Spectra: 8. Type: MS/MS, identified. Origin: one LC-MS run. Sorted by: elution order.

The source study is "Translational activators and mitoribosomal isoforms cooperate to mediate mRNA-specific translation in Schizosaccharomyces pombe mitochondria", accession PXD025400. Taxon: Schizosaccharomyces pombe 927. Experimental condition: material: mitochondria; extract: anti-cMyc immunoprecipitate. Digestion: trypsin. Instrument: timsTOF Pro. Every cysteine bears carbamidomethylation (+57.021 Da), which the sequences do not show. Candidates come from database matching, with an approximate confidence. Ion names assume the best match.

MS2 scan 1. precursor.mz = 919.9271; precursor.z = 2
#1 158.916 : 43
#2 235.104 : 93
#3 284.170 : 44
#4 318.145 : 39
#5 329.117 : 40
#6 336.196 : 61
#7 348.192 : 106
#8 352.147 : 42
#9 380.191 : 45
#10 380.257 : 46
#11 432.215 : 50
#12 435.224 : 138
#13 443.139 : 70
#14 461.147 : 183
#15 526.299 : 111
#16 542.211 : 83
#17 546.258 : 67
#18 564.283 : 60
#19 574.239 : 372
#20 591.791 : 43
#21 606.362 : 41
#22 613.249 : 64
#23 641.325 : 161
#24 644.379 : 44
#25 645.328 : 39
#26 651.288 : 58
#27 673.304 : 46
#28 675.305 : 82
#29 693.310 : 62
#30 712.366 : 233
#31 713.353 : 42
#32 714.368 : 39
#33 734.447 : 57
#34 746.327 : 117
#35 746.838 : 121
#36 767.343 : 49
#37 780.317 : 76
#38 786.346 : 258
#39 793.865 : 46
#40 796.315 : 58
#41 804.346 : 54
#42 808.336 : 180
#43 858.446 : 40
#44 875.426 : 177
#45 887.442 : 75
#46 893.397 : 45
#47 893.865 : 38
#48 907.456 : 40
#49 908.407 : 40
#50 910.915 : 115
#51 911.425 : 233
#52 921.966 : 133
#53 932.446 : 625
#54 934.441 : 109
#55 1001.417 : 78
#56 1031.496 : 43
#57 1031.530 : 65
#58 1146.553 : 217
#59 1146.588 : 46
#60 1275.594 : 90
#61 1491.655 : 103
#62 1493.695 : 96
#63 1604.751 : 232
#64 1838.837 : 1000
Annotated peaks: 284.170 y(2) +HK; 526.299 y(4) +EI; 641.325 y(5) +D; 712.366 y(6) +A; 875.426 y(7) +Y; 932.446 y(8) +G; 1031.530 y(9) +V; 1146.553 y(10) +D; 1275.594 y(11) +E; 1491.655 y(13) +SE; 746.327 y(13)++; 1604.751 y(14) +I; 235.104 b(2) +AY; 348.192 b(3) +I; 435.224 b(4) +S; 693.310 b(6) +EE; 808.336 b(7) +D; 793.865 y(14)-H2O++; 546.258 b(5)-H2O; 675.305 b(6)-H2O; 910.915 parent-H2O++; 911.425 parent-NH3++; 1838.837 parent; 380.191 int EIH
Ranked matches: {"AYISEEDVGYADEIHK": "99%"}
PTMs: none | Theoretical neutral mass: 1837.8370 Da | Protein's organism: Schizosaccharomyces pombe | Observed mass: 1837.840 Da | Residues whose order the peaks leave open: A1-Y2, E13-I14, H15-K16

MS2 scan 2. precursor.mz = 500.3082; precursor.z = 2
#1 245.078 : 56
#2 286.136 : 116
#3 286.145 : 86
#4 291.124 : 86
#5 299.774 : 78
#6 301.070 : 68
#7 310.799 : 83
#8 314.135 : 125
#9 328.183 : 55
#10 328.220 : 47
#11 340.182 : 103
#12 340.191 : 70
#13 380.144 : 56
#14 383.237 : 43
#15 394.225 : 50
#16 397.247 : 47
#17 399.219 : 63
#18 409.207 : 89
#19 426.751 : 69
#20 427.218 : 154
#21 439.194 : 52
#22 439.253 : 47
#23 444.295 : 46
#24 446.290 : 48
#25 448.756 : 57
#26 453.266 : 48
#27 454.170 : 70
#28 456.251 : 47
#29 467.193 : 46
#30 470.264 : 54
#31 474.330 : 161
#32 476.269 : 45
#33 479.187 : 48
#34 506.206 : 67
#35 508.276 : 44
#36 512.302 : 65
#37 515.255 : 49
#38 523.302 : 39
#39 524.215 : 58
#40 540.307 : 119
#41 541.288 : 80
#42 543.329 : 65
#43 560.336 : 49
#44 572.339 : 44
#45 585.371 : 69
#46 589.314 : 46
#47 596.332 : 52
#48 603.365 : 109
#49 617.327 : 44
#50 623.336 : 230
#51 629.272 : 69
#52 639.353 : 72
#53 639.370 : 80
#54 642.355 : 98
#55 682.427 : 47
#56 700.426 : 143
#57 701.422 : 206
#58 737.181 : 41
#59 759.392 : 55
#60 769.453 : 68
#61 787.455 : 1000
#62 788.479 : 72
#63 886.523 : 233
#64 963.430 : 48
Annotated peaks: 474.330 y(4); 603.365 y(5) +E; 700.426 y(6) +P; 787.455 y(7) +S; 394.225 y(7)++; 886.523 y(8) +V; 397.247 b(4); 639.370 b(6) +EI; 585.371 y(5)-H2O; 682.427 y(6)-H2O; 769.453 y(7)-H2O; 508.276 b(5)-H2O; 314.135 int SPE; 328.220 int ILT; 427.218 int SPEI
Ranked matches: {"IVSPEILTK": "99%"}
PTMs: none | Theoretical neutral mass: 998.6012 Da | Protein's organism: Schizosaccharomyces pombe | Observed mass: 998.602 Da | Residues whose order the peaks leave open: L7-K9

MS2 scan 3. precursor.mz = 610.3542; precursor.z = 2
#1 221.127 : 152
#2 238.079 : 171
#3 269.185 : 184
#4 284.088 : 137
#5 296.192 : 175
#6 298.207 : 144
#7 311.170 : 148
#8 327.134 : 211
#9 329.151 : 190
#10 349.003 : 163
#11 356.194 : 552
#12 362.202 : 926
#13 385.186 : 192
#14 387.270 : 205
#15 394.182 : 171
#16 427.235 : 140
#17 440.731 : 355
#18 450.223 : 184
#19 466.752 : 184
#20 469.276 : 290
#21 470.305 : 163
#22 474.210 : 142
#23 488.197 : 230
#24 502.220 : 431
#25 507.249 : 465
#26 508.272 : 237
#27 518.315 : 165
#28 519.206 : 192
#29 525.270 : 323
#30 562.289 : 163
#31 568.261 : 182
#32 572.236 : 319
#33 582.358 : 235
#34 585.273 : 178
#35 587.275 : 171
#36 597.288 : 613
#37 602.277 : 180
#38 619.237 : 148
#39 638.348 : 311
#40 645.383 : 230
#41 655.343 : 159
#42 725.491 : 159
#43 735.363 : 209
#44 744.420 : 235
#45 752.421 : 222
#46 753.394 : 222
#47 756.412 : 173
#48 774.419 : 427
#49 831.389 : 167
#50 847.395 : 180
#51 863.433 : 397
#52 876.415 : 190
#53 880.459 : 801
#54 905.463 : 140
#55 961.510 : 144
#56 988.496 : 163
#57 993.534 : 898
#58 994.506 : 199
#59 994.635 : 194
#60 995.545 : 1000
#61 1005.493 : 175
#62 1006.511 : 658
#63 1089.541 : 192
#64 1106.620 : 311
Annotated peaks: 362.202 y(3) +TNK; 525.270 y(4) +Y; 638.348 y(5) +L; 880.459 y(7) +QN; 440.731 y(7)++; 993.534 y(8) +I; 1106.620 y(9) +I; 582.358 b(5); 507.249 y(4)-H2O; 311.170 y(5)-NH3++; 735.363 y(6)-NH3; 863.433 y(7)-NH3; 356.194 int IQN; 469.276 int IIQN
Ranked matches: {"IIIQNLYTNK": "99%"}
PTMs: none | Theoretical neutral mass: 1218.6972 Da | Protein's organism: Schizosaccharomyces pombe | Observed mass: 1218.694 Da | Residues whose order the peaks leave open: Q4-N5, T8-K10

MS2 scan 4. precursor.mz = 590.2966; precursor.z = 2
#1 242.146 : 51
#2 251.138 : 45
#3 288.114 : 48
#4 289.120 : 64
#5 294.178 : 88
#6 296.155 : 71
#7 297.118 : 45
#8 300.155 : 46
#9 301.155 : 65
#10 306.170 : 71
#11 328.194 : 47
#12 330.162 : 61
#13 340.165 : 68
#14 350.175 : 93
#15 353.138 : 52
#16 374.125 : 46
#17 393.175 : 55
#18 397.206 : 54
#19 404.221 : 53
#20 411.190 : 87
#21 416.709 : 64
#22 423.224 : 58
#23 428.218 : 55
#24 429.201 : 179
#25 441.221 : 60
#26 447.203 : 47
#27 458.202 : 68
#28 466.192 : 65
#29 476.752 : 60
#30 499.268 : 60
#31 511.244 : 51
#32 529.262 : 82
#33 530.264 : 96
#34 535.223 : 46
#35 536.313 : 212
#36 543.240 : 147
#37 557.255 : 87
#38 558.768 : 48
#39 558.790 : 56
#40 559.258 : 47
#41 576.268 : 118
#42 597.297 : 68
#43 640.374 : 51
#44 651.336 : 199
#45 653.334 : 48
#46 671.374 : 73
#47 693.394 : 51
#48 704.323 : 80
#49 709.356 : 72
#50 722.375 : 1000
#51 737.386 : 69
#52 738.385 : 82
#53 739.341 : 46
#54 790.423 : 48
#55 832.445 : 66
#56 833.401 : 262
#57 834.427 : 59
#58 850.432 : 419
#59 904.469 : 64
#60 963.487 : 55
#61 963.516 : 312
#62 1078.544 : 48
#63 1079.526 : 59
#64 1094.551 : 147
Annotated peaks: 423.224 y(3) +EFK; 536.313 y(4) +I; 651.336 y(5) +D; 722.375 y(6) +A; 850.432 y(7) +Q; 963.516 y(8) +L; 1078.544 y(9) +D; 529.262 b(5); 833.401 y(7)-NH3; 300.155 int ADI; 429.201 int ADIE
Ranked matches: {"TDLQADIEFK": "99%"}
PTMs: none | Theoretical neutral mass: 1178.5819 Da | Protein's organism: Schizosaccharomyces pombe | Observed mass: 1178.579 Da | Residues whose order the peaks leave open: E8-K10

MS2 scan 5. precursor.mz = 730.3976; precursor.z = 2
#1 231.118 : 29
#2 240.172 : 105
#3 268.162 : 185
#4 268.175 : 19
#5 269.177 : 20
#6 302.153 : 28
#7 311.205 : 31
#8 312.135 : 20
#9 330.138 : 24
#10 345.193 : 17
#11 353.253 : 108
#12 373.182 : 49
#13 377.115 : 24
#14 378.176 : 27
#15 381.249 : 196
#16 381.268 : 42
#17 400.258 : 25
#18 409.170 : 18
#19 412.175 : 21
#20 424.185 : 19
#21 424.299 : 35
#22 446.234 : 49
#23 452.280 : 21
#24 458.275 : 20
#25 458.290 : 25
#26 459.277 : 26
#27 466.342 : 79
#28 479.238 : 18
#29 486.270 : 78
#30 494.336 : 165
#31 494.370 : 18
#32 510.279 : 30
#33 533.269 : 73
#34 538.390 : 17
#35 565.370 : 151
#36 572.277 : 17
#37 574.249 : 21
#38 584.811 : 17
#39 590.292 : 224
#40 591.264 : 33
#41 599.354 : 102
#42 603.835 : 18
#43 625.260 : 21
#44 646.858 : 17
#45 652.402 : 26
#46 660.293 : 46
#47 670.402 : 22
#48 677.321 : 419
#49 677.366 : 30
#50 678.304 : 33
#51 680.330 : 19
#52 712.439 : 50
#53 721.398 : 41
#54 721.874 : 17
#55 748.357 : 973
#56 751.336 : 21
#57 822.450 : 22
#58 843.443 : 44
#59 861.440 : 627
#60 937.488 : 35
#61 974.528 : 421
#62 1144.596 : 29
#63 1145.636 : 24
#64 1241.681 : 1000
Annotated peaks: 446.234 y(4); 533.269 y(5) +S; 590.292 y(6) +G; 677.321 y(7) +S; 748.357 y(8) +A; 861.440 y(9) +L; 974.528 y(10) +L; 1241.681 y(13) +PGI; 373.182 b(4); 486.270 b(5) +I; 599.354 b(6) +L; 712.439 b(7) +L; 330.138 y(3)-NH3; 572.277 y(6)-H2O; 660.293 y(7)-NH3; 345.193 a(4); 458.275 a(5); 721.398 parent-H2O++; 381.249 int PGIL; 494.336 int PGILL; 565.370 int PGILLA
Ranked matches: {"FAPGILLASGSVGDR": "99%"}
PTMs: none | Theoretical neutral mass: 1458.7831 Da | Protein's organism: Schizosaccharomyces pombe | Observed mass: 1458.781 Da | Residues whose order the peaks leave open: F1-A2, P3-G4, V12-R15

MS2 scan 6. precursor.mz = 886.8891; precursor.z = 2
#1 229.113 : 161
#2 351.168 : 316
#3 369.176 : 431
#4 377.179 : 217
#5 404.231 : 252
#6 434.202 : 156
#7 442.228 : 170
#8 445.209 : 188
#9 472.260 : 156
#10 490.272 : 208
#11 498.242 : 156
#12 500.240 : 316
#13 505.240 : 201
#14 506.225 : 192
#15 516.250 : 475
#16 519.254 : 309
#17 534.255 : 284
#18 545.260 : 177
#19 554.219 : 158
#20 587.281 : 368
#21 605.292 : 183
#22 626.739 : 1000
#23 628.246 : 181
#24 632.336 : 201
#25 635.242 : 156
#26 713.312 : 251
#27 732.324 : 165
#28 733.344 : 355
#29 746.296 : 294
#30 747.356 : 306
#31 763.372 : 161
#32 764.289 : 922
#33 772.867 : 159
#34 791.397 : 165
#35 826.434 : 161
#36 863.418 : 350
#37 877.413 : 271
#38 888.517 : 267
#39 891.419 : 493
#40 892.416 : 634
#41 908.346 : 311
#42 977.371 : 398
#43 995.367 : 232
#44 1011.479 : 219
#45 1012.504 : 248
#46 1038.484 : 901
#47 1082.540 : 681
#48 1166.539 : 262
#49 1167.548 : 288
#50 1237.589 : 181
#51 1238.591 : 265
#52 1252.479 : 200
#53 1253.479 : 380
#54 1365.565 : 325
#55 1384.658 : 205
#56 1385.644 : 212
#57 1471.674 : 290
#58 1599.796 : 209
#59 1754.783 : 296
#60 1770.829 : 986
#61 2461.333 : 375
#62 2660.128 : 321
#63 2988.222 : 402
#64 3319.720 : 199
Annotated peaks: 635.242 b(6); 764.289 b(7) +E; 908.346 b(9) +SG; 995.367 b(10) +S; 1252.479 b(12) +QE; 1365.565 b(13) +I; 632.336 y(5)-H2O; 977.371 b(10)-H2O
Ranked matches: {"NASSM(+15.99)QESGSQEIELF": "90%"}
PTMs: oxidation on M5 | Theoretical neutral mass: 1771.7571 Da | Protein's organism: Schizosaccharomyces pombe | Observed mass: 1771.764 Da | Residues whose order the peaks leave open: N1-Q6, S8-G9, Q11-E12, E14-F16
Another precursor seems to contribute: EVASFAQFGSDLDAGTR, charge 2, m/z 885.92; its peaks: 519.254 y(5); 534.255 b(5); 605.292 b(6); 891.419 y(9); 1038.484 y(10); 1166.539 y(11); 1237.589 y(12); 1384.658 y(13)

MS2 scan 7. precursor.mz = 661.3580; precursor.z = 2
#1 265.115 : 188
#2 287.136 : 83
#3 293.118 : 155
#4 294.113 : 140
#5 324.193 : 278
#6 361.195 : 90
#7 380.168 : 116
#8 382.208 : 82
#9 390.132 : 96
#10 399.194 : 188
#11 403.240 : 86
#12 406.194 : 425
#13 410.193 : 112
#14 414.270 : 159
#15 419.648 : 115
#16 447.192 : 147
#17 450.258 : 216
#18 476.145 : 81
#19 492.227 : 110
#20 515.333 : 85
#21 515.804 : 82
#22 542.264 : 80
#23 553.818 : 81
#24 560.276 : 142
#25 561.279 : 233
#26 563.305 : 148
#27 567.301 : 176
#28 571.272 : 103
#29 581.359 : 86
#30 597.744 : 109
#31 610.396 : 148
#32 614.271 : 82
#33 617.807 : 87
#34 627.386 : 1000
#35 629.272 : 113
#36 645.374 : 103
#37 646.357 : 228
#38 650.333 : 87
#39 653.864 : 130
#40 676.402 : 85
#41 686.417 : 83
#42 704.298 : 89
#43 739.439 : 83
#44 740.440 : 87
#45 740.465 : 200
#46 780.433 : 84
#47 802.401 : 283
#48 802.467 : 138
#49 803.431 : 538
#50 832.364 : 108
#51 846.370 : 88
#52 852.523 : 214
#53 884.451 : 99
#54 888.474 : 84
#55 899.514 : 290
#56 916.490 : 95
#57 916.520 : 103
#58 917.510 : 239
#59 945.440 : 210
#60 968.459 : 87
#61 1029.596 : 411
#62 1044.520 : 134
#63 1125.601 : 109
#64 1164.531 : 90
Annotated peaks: 414.270 y(4); 803.431 y(7) +ELM(+15.99); 916.520 y(8) +I; 1029.596 y(9) +L; 293.118 b(2) +YE; 406.194 b(3) +L; 450.258 y(8)-NH3++; 265.115 a(2); 447.192 int ELM(+15.99)G
Ranked matches: {"YELIELM(+15.99)GLPK": "90%"}
PTMs: oxidation on M7 | Theoretical neutral mass: 1320.6999 Da | Protein's organism: Schizosaccharomyces pombe | Observed mass: 1320.701 Da | Residues whose order the peaks leave open: Y1-E2, E5-M7, G8-K11

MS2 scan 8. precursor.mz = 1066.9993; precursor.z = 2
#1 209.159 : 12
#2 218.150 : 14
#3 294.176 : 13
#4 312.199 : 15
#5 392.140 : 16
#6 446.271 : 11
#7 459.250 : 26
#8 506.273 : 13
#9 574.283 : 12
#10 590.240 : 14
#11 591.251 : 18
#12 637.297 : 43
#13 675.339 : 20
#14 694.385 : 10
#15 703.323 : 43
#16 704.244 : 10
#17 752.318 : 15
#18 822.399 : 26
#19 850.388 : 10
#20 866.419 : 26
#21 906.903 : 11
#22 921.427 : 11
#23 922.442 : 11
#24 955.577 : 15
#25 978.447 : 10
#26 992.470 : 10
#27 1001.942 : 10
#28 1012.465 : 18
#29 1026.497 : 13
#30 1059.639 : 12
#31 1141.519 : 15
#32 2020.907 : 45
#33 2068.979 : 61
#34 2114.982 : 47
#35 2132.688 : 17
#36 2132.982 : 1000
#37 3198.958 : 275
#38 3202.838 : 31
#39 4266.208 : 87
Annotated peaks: 218.150 y(2) +AK; 637.297 y(6); 752.318 y(7) +D; 1012.465 y(9) +FL; 1141.519 y(10) +E; 459.250 b(4); 574.283 b(5) +D; 703.323 b(6) +E; 850.388 b(7) +F; 921.427 b(8) +A; 992.470 b(9) +A; 1001.942 y(18)-NH3++; 294.176 b(3)-H2O; 822.399 a(7); 2132.982 parent
Ranked matches: {"IPTFDEFAAEFLDM(+15.99)SNAAK": "90%"}
PTMs: oxidation on M14 | Theoretical neutral mass: 2131.9772 Da | Protein's organism: Schizosaccharomyces pombe | Observed mass: 2131.984 Da | Residues whose order the peaks leave open: I1-F4, F11-L12, M14-A17, A18-K19